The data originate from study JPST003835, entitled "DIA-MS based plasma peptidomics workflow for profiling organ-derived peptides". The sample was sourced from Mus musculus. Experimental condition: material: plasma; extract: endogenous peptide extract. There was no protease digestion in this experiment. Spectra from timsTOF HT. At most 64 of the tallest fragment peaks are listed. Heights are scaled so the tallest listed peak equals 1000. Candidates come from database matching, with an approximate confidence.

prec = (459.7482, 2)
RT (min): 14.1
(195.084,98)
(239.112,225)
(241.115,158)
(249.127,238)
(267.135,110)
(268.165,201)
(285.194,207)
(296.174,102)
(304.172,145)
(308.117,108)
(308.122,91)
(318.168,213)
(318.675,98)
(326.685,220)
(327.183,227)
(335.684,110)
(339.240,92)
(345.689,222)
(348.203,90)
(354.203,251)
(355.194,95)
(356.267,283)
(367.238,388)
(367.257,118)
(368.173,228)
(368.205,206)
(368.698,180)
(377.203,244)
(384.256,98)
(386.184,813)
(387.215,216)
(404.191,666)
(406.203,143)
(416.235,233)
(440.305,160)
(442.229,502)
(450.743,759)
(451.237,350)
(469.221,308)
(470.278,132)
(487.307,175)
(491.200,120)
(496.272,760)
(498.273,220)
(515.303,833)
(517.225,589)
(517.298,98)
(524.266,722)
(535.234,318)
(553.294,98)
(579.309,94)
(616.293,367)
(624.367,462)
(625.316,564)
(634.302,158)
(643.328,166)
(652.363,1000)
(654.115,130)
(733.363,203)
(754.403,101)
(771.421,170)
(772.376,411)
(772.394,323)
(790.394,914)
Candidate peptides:
- KGVVMHTF (99%)
Precursor mass error: +2.8 ppm | Source protein: WD repeat-containing protein 82 (Wdr82, Q8BFQ4) | Residues the ladder does not order: none
Peak annotations: y2-H2O = 249.127 | y2 = 267.135 | b3-NH3 = 268.165 | b3 = 285.194 | b6-NH3++ = 318.168 | b6++ = 326.685 | a4 = 356.267 | b4-NH3 = 367.238 | int VMH = 368.173 | b7-H2O++ = 368.205 | b7-NH3++ = 368.698 | b7++ = 377.203 | b4 = 384.256 | y3-H2O = 386.184 | y3 = 404.191 | p-H2O++ = 450.743 | p-NH3++ = 451.237 | int VMHT = 469.221 | a5 = 487.307 | b5-NH3 = 498.273 | b5 = 515.303 | y4-H2O = 517.225 | y4 = 535.234 | y5-H2O = 616.293 | a6 = 624.367 | y5 = 634.302 | b6 = 652.363 | y6 = 733.363 | y7-H2O = 772.376 | y7 = 790.394